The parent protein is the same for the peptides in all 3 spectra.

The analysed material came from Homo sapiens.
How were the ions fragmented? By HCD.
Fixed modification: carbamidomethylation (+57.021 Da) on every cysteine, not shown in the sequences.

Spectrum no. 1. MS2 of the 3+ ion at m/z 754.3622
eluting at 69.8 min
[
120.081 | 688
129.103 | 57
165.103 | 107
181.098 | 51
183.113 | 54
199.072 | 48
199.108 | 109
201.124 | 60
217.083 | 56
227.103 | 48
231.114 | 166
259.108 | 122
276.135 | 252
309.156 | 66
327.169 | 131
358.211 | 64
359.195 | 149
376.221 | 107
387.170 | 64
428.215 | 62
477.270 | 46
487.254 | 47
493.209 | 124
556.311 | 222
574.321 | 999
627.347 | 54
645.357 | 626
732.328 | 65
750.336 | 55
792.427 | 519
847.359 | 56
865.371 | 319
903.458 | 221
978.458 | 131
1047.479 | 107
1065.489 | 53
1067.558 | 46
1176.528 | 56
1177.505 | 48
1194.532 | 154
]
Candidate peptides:
#1 PEEHGSIDLSEFQFAPTQTK	99%
Peak annotations:
[
120.081 | 688 "Imm-F"
129.103 | 57 "y1-H2O"
165.103 | 107 "?"
181.098 | 51 "?"
183.113 | 54 "int SI-H2O"
199.072 | 48 "int SE-H2O"
199.108 | 109 "a2"
201.124 | 60 "int SI"
217.083 | 56 "int SE"
227.103 | 48 "b2"
231.114 | 166 "?"
259.108 | 122 "?"
276.135 | 252 "int FQ"
309.156 | 66 "int PTQ-H2O"
327.169 | 131 "int PTQ"
358.211 | 64 "y3-H2O"
359.195 | 149 "y3-NH3"
376.221 | 107 "y3"
387.170 | 64 "?"
428.215 | 62 "int PTQT"
477.270 | 46 "y4"
487.254 | 47 "?"
493.209 | 124 "b4"
556.311 | 222 "y5-H2O"
574.321 | 999 "y5"
627.347 | 54 "y6-H2O"
645.357 | 626 "y6"
732.328 | 65 "b7-H2O"
750.336 | 55 "b7"
792.427 | 519 "y7"
847.359 | 56 "b8-H2O"
865.371 | 319 "b8"
903.458 | 221 "y8-NH3"
978.458 | 131 "b9"
1047.479 | 107 "b10-H2O"
1065.489 | 53 "b10"
1067.558 | 46 "y9"
1176.528 | 56 "b11-H2O"
1177.505 | 48 "?"
1194.532 | 154 "b11"
]

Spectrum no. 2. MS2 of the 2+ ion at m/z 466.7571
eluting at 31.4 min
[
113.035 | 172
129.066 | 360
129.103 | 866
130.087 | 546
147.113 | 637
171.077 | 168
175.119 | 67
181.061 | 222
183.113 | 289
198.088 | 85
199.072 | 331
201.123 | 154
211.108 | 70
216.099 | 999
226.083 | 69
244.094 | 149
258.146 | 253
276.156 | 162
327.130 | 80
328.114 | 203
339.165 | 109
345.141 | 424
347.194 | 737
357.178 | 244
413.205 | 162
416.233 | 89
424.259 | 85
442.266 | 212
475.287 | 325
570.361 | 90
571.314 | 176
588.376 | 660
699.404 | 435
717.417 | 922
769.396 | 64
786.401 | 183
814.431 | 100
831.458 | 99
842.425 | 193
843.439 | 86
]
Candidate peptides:
#1 TNELKAEK	99%
Peak annotations:
[
113.035 | 172 "?"
129.066 | 360 "?"
129.103 | 866 "y1-H2O"
130.087 | 546 "y1-NH3"
147.113 | 637 "y1"
171.077 | 168 "?"
175.119 | 67 "?"
181.061 | 222 "?"
183.113 | 289 "?"
198.088 | 85 "b2-H2O"
199.072 | 331 "b2-NH3"
201.123 | 154 "?"
211.108 | 70 "?"
216.099 | 999 "b2"
226.083 | 69 "int NE-H2O"
244.094 | 149 "int NE"
258.146 | 253 "y2-H2O"
276.156 | 162 "y2"
327.130 | 80 "b3-H2O"
328.114 | 203 "b3-NH3"
339.165 | 109 "int NEL-H2O"
345.141 | 424 "b3"
347.194 | 737 "y3"
357.178 | 244 "int NEL"
413.205 | 162 "?"
416.233 | 89 "y7^2+"
424.259 | 85 "?"
442.266 | 212 "int ELKA"
475.287 | 325 "y4"
570.361 | 90 "y5-H2O"
571.314 | 176 "?"
588.376 | 660 "y5"
699.404 | 435 "y6-H2O"
717.417 | 922 "y6"
769.396 | 64 "?"
786.401 | 183 "b7"
814.431 | 100 "y7-NH3"
831.458 | 99 "y7"
842.425 | 193 "?"
843.439 | 86 "?"
]

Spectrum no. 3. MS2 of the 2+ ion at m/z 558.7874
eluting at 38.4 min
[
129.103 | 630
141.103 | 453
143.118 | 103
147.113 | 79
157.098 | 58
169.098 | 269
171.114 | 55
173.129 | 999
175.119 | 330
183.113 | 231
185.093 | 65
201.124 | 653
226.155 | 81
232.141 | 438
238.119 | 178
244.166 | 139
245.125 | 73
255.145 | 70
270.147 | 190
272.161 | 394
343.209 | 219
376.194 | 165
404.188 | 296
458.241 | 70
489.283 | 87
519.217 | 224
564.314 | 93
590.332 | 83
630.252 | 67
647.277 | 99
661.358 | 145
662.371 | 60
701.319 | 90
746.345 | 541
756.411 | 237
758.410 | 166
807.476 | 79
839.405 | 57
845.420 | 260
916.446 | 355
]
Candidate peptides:
#1 SIAVVQDGDGR	99%
Peak annotations:
[
129.103 | 630 "?"
141.103 | 453 "?"
143.118 | 103 "int AV-CO"
147.113 | 79 "?"
157.098 | 58 "?"
169.098 | 269 "?"
171.114 | 55 "int AV"
173.129 | 999 "a2"
175.119 | 330 "y1"
183.113 | 231 "b2-H2O"
185.093 | 65 "?"
201.124 | 653 "b2"
226.155 | 81 "?"
232.141 | 438 "y2"
238.119 | 178 "?"
244.166 | 139 "a3"
245.125 | 73 "?"
255.145 | 70 "?"
270.147 | 190 "?"
272.161 | 394 "b3"
343.209 | 219 "?"
376.194 | 165 "?"
404.188 | 296 "y4"
458.241 | 70 "?"
489.283 | 87 "?"
519.217 | 224 "y5"
564.314 | 93 "?"
590.332 | 83 "?"
630.252 | 67 "y6-NH3"
647.277 | 99 "y6"
661.358 | 145 "?"
662.371 | 60 "?"
701.319 | 90 "?"
746.345 | 541 "y7"
756.411 | 237 "?"
758.410 | 166 "?"
807.476 | 79 "?"
839.405 | 57 "?"
845.420 | 260 "y8"
916.446 | 355 "y9"
]

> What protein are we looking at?
Band 4.1-like protein 2 (EPB41L2, O43491).

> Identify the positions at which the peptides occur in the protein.
TNELKAEK (199-206), PEEHGSIDLSEFQFAPTQTK (350-369), SIAVVQDGDGR (583-593).

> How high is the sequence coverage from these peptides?
The sequence coverage is 39 of 1005 residues, equal to 4%.